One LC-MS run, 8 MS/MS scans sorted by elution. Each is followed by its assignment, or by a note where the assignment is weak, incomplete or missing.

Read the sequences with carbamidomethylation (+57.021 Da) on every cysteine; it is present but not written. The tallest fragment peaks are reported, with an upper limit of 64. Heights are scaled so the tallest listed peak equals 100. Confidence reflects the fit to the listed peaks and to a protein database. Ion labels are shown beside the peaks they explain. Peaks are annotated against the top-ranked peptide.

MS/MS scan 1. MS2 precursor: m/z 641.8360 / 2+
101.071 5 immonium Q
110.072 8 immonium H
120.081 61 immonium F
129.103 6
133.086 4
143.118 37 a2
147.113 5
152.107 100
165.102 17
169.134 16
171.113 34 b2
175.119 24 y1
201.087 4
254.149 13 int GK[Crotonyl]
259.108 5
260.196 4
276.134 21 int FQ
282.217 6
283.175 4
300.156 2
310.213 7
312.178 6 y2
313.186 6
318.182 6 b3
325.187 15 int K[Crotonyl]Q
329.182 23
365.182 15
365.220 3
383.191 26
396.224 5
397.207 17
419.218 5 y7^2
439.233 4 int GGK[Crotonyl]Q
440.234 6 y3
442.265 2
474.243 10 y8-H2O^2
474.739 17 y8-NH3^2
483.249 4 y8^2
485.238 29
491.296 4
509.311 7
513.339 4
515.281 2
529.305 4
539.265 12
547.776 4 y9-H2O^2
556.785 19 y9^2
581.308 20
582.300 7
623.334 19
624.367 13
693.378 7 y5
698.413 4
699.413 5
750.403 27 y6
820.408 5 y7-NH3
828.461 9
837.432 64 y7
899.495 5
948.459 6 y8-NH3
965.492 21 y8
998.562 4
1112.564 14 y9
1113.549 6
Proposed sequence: AVFQSGGK[Crotonyl]QHR (90%)
Elemental formula: C56H87N19O16
Observed mass: 1281.657 Da
Peptide ends: one end was not made by the enzyme

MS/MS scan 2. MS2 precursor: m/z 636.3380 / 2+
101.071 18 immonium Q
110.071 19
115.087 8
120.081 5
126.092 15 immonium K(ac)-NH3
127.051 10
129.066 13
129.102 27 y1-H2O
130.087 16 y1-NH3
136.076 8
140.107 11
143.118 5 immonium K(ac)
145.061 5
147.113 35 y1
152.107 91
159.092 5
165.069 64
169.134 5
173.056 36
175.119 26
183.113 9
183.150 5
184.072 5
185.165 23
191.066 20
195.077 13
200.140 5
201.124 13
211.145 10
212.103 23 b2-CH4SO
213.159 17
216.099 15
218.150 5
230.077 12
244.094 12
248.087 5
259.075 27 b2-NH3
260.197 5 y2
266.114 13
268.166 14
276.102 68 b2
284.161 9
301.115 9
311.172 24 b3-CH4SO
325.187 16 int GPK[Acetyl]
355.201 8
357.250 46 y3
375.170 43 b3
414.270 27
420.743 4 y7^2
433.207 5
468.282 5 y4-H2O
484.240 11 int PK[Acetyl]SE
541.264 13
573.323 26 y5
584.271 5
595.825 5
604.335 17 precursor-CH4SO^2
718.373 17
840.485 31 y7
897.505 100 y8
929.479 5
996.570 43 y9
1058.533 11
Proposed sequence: M[Oxidation]QVGPK[Acetyl]SEPIK (90%)
Elemental formula: C55H94N14O18S
Observed mass: 1270.661 Da

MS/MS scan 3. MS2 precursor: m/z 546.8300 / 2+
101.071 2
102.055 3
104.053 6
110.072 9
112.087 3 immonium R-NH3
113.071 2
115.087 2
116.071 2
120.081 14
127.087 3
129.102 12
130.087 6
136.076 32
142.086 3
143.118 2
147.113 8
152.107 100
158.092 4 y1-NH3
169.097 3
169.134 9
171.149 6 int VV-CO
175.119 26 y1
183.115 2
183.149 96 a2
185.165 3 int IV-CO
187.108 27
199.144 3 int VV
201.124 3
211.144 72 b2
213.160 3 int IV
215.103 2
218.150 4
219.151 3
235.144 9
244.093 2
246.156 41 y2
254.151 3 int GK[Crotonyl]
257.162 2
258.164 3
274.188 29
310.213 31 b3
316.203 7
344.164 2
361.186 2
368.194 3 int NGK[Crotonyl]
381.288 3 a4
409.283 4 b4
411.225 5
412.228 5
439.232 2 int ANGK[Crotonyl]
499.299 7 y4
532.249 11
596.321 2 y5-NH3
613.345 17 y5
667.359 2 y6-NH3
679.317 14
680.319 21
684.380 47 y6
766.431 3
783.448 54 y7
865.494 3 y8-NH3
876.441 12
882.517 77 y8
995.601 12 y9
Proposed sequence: PIVVANGK[Crotonyl]AR (90%)
Elemental formula: C49H85N15O13
Observed mass: 1091.645 Da

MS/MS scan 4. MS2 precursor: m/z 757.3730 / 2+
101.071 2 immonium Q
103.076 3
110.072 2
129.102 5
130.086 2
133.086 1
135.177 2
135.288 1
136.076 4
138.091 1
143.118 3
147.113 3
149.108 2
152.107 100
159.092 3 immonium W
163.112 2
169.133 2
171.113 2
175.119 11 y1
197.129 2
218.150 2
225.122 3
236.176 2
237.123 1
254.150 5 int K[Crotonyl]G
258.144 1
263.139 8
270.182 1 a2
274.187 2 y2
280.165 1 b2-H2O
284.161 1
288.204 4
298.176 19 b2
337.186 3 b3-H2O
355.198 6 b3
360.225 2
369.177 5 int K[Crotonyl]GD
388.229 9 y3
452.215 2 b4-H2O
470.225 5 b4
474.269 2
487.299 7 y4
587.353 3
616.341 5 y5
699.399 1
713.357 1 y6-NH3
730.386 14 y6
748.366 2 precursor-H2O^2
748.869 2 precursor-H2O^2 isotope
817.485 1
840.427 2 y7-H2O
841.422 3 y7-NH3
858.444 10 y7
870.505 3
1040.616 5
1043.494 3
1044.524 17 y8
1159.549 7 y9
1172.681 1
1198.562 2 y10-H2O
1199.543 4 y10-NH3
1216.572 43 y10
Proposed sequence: TK[Crotonyl]GDWQNEVNVR (90%)
Elemental formula: C65H100N20O22
Observed mass: 1512.731 Da
Peptide ends: one end was not made by the enzyme

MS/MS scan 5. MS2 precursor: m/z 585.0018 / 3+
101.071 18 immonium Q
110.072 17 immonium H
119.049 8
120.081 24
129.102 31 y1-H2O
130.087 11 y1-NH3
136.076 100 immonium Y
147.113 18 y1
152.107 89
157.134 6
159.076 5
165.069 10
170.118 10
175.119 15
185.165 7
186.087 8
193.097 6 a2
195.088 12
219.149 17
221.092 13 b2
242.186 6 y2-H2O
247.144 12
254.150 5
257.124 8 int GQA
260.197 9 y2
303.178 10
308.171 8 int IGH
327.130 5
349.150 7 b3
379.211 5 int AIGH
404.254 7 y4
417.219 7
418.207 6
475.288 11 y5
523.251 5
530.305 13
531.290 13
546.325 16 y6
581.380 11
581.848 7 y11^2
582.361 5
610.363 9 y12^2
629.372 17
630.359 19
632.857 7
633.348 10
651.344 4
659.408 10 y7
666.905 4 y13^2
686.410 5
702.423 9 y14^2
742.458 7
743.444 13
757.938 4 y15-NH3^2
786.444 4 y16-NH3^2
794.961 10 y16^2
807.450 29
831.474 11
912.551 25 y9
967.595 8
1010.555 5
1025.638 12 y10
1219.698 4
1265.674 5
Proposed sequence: YGQAIGHIGK[Crotonyl]LAAGSLK as its M+1 isotope (90%)
Elemental formula: C80H130N22O22
Observed mass: 1751.984 Da (M+1 peak)

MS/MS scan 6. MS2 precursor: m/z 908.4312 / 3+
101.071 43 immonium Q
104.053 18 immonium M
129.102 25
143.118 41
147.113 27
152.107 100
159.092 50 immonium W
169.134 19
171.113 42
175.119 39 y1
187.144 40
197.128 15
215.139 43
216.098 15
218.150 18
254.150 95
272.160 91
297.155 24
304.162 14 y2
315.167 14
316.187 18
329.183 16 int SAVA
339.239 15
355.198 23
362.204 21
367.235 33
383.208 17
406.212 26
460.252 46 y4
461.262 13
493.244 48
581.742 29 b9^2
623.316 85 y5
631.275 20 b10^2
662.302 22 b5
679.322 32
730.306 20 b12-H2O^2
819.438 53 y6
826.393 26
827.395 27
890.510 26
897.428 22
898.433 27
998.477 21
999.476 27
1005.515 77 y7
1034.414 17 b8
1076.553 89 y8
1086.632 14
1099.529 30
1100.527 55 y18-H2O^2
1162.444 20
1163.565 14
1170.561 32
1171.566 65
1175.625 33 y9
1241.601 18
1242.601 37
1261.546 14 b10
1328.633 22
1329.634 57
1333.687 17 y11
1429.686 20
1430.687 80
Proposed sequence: MSTWRPCDQVESAVAWK[Crotonyl]YGVER (90%)
Elemental formula: C120H179N33O36S2
Observed mass: 2722.272 Da
Peptide ends: one end was not made by the enzyme

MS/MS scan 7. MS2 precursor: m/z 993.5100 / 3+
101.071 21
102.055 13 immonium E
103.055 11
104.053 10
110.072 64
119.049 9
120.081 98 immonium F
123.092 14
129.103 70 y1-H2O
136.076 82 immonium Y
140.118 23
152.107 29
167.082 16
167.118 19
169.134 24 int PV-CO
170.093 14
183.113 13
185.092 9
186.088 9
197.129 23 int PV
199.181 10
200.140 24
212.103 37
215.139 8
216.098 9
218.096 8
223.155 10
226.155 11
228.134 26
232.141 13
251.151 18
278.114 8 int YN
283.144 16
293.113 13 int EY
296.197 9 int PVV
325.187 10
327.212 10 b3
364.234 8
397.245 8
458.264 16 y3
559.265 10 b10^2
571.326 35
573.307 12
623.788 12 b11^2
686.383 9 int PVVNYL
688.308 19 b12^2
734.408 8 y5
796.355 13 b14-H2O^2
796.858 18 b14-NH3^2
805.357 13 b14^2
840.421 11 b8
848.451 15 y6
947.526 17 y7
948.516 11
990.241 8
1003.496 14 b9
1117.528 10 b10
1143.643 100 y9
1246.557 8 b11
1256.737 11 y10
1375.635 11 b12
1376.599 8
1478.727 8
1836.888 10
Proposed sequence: LGRPTEGEYNEEFSLLPVVNYLK[Crotonyl]DK (80%); else LGRPTEGEYNEEFSLLPVVNYLKDK[Crotonyl] (10%)
Observed mass: 2977.508 Da

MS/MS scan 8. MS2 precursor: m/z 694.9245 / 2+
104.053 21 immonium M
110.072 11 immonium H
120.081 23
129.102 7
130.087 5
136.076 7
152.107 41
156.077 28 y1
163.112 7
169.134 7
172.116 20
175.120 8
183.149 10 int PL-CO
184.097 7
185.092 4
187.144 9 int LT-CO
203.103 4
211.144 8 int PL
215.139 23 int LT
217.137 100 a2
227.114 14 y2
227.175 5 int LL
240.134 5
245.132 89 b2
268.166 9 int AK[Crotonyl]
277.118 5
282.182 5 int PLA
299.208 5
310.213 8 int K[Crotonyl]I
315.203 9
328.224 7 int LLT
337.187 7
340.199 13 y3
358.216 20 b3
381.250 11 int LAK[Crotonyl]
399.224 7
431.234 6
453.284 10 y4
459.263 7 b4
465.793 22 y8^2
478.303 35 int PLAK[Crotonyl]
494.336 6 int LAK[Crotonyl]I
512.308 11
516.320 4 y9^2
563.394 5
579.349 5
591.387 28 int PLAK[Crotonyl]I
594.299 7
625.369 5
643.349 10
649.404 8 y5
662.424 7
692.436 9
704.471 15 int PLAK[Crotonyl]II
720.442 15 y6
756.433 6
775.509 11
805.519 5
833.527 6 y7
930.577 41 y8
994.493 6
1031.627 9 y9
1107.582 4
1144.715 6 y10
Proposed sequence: MLLTPLAK[Crotonyl]IIAH (90%)
Elemental formula: C66H113N15O15S
Observed mass: 1387.834 Da
Peptide ends: one end was not made by the enzyme

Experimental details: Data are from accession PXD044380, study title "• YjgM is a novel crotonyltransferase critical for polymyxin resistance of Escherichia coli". Sample: Escherichia coli. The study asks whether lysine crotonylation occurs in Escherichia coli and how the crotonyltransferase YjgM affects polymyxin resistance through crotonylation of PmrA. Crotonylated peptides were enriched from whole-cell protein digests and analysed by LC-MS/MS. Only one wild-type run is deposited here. Sample conditions: material: whole-cell protein; genotype: wild type; extract: crotonyl-lysine peptide enrichment. Digestion enzyme: trypsin. Spectra from Q Exactive, fragmentation method HCD.